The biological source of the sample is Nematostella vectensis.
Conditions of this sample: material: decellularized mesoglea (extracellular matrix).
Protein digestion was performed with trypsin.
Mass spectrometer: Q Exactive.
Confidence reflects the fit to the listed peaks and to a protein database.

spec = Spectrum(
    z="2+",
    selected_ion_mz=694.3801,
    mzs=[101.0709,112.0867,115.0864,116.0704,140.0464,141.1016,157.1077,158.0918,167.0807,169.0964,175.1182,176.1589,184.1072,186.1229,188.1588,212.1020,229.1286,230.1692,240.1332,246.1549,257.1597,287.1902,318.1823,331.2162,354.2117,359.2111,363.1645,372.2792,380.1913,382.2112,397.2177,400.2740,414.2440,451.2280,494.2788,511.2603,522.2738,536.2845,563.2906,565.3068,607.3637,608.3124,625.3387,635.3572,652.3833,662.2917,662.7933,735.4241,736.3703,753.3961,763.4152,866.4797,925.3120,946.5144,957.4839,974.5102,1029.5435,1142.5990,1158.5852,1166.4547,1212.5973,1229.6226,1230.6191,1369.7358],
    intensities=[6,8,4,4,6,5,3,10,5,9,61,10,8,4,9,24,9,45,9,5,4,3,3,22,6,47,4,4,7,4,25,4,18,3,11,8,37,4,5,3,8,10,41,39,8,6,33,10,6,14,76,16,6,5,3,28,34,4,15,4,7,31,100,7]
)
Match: (tmt)-EYLQPNPAAR, 99%
Molecular formula: C59[13C]4H99N16[15N]O18 | Mass error: -0.1 ppm | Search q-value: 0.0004 | From protein: Endophilin-A (NEMVEDRAFT_v1g194841, A7SYP4) | Residues: 56-65
Marked peaks: 101.0709 = imm(Q), 112.0867 = imm(R-NH3), 141.1016 = int(PA-CO), 157.1077 = y1-H2O, 158.0918 = y1-NH3, 169.0964 = int(PA), 175.1182 = y1, 184.1072 = int(PN-CO), 212.1020 = int(PN), 229.1286 = y2-NH3, 230.1692 = tag ion, 240.1332 = int(PAA), 246.1549 = y2, 331.2162 = a1, 359.2111 = b1, 380.1913 = int(PNPA), 397.2177 = y4-NH3, 414.2440 = y4, 451.2280 = int(PNPAA), 494.2788 = a2, 511.2603 = y5-NH3, 522.2738 = b2, 607.3637 = a3, 608.3124 = y6-NH3, 625.3387 = y6, 635.3572 = b3, 735.4241 = a4, 736.3703 = y7-NH3, 753.3961 = y7, 763.4152 = b4, 866.4797 = y8, 946.5144 = a6, 957.4839 = b6-NH3, 974.5102 = b6, 1029.5435 = y9, 1142.5990 = b8